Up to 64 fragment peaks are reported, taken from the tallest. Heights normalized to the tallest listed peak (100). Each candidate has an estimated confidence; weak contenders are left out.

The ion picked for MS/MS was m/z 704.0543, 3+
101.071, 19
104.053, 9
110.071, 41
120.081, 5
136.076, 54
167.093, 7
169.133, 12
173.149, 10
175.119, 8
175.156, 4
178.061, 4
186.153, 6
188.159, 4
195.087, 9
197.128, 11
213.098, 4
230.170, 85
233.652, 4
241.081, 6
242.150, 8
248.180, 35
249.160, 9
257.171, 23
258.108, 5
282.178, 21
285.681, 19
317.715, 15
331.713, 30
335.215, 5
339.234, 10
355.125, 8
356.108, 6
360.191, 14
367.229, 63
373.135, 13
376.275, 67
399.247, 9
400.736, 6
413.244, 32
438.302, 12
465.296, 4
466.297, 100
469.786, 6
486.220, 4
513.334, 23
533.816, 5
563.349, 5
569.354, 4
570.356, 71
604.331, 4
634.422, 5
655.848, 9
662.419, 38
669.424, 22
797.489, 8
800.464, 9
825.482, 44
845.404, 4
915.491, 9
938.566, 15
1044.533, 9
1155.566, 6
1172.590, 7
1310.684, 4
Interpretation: [+229.1629]-HVPVYIQEDMVGHK[+229.1629] [99%]
PTMs: a TMT 6/10/11-plex tag on the N-terminus and a TMT 6/10/11-plex tag on K14
Cleavages seen: 13 of 13
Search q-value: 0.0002
Order taken from the database: none
Matched peaks: y1 (376.275); y2 (513.334); y2^2 (257.171); y3 (570.356); y3^2 (285.681); y4 (669.424); y4^2 (335.215); y5 (800.464); y5^2 (400.736); y6 (915.491); y7 (1044.533); y8 (1172.590); b1 (367.229); b2 (466.297); b2^2 (233.652); b3 (563.349); b3^2 (282.178); b4 (662.419); b4^2 (331.713); b5 (825.482); b5^2 (413.244); b6 (938.566); b6^2 (469.786); b7^2 (533.816); b9 (1310.684); b9^2 (655.848); y8-NH3 (1155.566); a1 (339.234); a2 (438.302); a4 (634.422); a5 (797.489); internal-GH-CO (167.093); internal-VP-CO (169.133); internal-GH (195.087); internal-VP (197.128); internal-IQ (242.150); internal-QE (258.108); internal-QED-H2O (355.125); internal-PVY (360.191); internal-QED (373.135); internal-IQED (486.220); imm(Q) (101.071); imm(M) (104.053); imm(H) (110.071); imm(Y) (136.076); tag ion (230.170)

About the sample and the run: Protease used: trypsin. The instrument in this experiment was Q Exactive; ions were fragmented by HCD.